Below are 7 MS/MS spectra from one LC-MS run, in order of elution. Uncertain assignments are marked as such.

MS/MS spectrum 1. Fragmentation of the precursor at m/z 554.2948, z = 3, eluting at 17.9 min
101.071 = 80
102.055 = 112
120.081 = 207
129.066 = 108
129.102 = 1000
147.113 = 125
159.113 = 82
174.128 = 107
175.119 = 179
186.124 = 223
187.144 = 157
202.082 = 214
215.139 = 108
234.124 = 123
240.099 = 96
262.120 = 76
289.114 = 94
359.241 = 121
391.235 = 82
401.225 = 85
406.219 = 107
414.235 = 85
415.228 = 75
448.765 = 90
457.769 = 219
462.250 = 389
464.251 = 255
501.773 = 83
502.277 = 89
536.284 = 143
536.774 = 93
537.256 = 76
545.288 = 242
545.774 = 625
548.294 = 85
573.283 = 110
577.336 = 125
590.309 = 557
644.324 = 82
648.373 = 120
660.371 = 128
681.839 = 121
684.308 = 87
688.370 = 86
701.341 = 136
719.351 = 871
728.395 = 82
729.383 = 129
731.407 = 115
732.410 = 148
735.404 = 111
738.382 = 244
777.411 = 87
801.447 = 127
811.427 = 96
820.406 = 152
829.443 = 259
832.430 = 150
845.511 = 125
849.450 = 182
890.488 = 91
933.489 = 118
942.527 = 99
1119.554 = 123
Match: GKLDKGETIEQCAIR (fairly confident)
Marked peaks: imm. Q 101.071 | imm. E 102.055 | y(1) 175.119 | b(2) 186.124 | int TI-CO 187.144 | int TI 215.139 | y(3) 359.241 | b(8)-H2O++ 406.219 | b(4) 414.235 | b(8)++ 415.228 | y(4) 462.250 | b(10)++ 536.284 | p-H2O+++ 548.294 | y(5)-NH3 573.283 | y(5) 590.309 | y(12)++ 681.839 | y(6)-H2O 701.341 | y(6) 719.351 | b(7) 728.395 | y(13)-H2O++ 729.383 | y(13)++ 738.382 | a(8) 801.447 | b(8)-H2O 811.427 | b(8) 829.443 | y(7) 832.430 | y(8) 933.489 | b(9) 942.527 | y(10) 1119.554

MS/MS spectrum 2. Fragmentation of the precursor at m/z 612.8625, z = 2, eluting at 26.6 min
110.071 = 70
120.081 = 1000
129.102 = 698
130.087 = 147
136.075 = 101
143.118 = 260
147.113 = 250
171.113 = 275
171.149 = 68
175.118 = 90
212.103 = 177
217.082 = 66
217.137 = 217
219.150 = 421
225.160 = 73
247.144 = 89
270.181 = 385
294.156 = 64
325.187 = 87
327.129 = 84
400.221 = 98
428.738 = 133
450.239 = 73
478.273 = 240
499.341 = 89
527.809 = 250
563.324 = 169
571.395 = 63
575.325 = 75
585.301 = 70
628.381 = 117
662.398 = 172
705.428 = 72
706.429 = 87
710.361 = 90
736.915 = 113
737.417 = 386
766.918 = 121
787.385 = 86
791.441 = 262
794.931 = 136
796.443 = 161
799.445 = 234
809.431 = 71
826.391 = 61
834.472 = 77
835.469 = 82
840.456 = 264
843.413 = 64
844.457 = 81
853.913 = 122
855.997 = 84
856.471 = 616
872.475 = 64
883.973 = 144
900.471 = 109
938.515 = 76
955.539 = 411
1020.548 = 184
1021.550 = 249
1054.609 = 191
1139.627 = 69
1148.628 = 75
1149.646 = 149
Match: GIVVGHVLTCVK (fairly confident)
Marked peaks: imm. H 110.071 | y(1)-H2O 129.102 | y(1)-NH3 130.087 | a(2) 143.118 | y(1) 147.113 | b(2) 171.113 | b(3) 270.181 | int VGH 294.156 | y(8)++ 428.738 | y(4) 450.239 | y(9)++ 478.273 | y(10)++ 527.809 | b(6) 563.324 | b(7) 662.398 | y(7) 799.445 | y(8) 856.471 | y(9)-NH3 938.515 | y(9) 955.539 | y(10) 1054.609

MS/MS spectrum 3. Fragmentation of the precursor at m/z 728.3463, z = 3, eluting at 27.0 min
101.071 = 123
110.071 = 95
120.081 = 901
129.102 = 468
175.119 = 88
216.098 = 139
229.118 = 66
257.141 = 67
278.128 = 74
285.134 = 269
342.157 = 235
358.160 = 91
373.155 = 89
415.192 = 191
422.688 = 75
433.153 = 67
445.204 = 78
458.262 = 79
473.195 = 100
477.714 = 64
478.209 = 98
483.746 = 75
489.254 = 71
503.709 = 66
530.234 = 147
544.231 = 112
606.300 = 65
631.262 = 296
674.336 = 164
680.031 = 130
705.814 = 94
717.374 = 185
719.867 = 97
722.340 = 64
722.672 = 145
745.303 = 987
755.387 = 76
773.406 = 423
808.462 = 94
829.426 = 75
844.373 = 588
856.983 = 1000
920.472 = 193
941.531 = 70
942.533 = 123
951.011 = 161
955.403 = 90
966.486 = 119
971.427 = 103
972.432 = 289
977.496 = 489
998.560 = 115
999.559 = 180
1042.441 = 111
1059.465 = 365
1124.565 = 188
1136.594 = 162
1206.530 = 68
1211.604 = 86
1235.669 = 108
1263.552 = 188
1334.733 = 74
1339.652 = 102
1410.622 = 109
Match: KLTDSEVFGFSQVNSEHCR (fairly confident)
Marked peaks: imm. Q 101.071 | imm. H 110.071 | imm. F 120.081 | y(1) 175.119 | int SQ 216.098 | int EV 229.118 | y(2) 278.128 | y(6)++ 373.155 | y(3) 415.192 | y(7)++ 422.688 | b(4) 458.262 | y(8)-H2O++ 477.714 | y(8)-NH3++ 478.209 | b(9)++ 489.254 | y(9)++ 530.234 | y(4) 544.231 | b(11)++ 606.300 | y(5) 631.262 | b(6) 674.336 | y(12)++ 705.814 | b(13)++ 719.867 | p-H2O+++ 722.340 | p-NH3+++ 722.672 | y(6) 745.303 | b(7)-H2O 755.387 | b(7) 773.406 | y(7) 844.373 | b(8) 920.472 | y(8)-NH3 955.403 | y(17)++ 971.427 | y(8) 972.432 | b(9) 977.496 | y(9)-NH3 1042.441 | y(9) 1059.465 | b(10) 1124.565 | y(10) 1206.530 | b(11) 1211.604 | y(11) 1263.552 | b(12) 1339.652 | y(12) 1410.622

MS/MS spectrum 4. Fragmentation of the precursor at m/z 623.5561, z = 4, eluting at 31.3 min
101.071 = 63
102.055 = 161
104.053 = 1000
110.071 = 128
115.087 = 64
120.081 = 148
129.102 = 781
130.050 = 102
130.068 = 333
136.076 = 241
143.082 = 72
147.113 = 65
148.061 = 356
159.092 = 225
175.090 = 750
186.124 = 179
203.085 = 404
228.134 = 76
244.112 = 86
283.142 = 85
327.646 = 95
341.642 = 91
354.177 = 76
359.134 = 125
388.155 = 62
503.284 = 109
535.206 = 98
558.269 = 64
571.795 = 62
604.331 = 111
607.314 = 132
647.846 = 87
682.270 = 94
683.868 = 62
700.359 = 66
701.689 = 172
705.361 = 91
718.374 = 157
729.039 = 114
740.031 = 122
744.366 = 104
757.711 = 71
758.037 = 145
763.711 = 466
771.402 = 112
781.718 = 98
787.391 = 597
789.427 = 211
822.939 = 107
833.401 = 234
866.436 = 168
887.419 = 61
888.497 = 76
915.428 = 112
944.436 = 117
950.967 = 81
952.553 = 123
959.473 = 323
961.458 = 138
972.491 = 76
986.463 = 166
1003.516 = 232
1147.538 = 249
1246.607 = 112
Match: HMHEFYGADVVN(+0.98)HPVSFYVLK with an M+1 precursor (doubtful); or HMHEFYGADVVNHPVSFYVLK with an M+2 precursor (doubtful)
Either deamidation, or the instrument picked a heavier isotope.
Marked peaks for the first candidate: imm. E 102.055 | imm. M 104.053 | imm. H 110.071 | imm. F 120.081 | y(1)-H2O 129.102 | imm. Y 136.076 | y(1) 147.113 | b(5)++ 341.642 | b(3)-H2O 388.155 | b(4) 535.206 | b(5) 682.270 | y(8) 952.553

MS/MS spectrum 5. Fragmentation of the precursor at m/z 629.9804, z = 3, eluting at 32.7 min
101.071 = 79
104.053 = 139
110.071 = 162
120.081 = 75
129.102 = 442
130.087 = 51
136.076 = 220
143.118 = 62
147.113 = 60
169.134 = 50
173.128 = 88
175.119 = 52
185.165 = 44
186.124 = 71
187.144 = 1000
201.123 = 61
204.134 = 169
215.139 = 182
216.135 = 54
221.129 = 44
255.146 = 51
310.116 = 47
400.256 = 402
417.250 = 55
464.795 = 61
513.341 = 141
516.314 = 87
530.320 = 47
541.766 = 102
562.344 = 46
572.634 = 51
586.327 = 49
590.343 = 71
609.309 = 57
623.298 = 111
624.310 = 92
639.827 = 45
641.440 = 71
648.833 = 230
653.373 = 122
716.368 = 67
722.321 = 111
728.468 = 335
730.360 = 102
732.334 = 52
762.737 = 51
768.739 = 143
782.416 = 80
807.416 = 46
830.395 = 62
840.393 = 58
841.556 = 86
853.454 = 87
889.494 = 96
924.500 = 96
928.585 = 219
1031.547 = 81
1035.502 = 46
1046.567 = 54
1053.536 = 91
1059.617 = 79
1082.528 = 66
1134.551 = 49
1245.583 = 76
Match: GDHNNLAIEAAEHVLER (confident)
Calculated mass: 1886.9235 Da
Marked peaks: imm. H 110.071 | y(1) 175.119 | b(3) 310.116 | y(3) 417.250 | y(4) 516.314 | y(15)+++ 572.634 | p-NH3+++ 624.310 | y(5) 653.373 | b(7) 722.321 | y(6) 782.416 | y(7) 853.454 | y(8) 924.500 | y(9) 1053.536

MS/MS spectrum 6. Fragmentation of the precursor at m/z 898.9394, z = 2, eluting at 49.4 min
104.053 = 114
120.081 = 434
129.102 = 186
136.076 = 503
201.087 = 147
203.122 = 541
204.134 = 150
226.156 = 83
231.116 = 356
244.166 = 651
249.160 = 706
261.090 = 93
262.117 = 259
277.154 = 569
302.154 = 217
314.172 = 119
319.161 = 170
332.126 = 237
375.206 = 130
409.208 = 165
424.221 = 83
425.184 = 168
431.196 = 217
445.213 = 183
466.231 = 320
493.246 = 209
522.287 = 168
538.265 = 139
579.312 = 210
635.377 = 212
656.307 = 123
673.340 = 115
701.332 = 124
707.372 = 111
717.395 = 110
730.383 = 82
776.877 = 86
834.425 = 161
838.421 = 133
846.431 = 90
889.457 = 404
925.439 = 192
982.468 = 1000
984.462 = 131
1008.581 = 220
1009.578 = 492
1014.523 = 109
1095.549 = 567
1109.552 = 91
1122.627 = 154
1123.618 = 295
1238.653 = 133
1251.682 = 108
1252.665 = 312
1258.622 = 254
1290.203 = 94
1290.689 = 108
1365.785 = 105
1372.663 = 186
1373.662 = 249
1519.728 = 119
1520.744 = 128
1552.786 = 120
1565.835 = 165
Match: YLFNYLGSMQLFDGK with an M+1 precursor (fairly confident)
Calculated mass: 1794.8651 Da
Marked peaks: imm. M 104.053 | imm. F 120.081 | y(1)-H2O 129.102 | imm. Y 136.076 | y(2) 204.134 | a(2) 249.160 | int FN 262.117 | b(2) 277.154 | y(3) 319.161 | int LFN 375.206 | b(3) 424.221 | int FNY 425.184 | y(4) 466.231 | b(4) 538.265 | y(5) 579.312 | b(5) 701.332 | y(6) 707.372 | y(7) 838.421 | y(8) 925.439 | y(9) 982.468 | y(10) 1095.549 | y(11) 1258.622 | y(12) 1372.663 | y(12) 13C 1373.662 | y(13) 1519.728

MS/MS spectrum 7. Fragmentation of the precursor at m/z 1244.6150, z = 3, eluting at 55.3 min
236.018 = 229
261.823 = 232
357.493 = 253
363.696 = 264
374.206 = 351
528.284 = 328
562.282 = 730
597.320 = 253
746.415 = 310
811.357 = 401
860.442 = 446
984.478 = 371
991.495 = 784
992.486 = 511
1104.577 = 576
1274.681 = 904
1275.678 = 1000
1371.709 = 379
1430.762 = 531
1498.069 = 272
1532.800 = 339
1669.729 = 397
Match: GYPNEHLAGDSTQDIASPLYATGVGLLMNAIETNAK (tentative)
Marked peaks: int PLY 374.206 | y(5) 562.282 | y(7) 746.415 | y(8) 860.442 | y(9) 991.495 | y(10) 1104.577 | y(12) 1274.681 | y(12) 13C 1275.678 | y(14) 1430.762 | b(16) 1669.729

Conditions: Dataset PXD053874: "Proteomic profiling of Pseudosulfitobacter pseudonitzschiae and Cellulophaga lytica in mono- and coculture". Organisms in this study: Cellulophaga lytica and Pseudosulfitobacter pseudonitzschiae. Recorded for this sample: material: cells from agar colonies; medium: RMAR agar (1.2% agar). Proteolytic enzyme: trypsin. Setup: Orbitrap Exploris 480, HCD.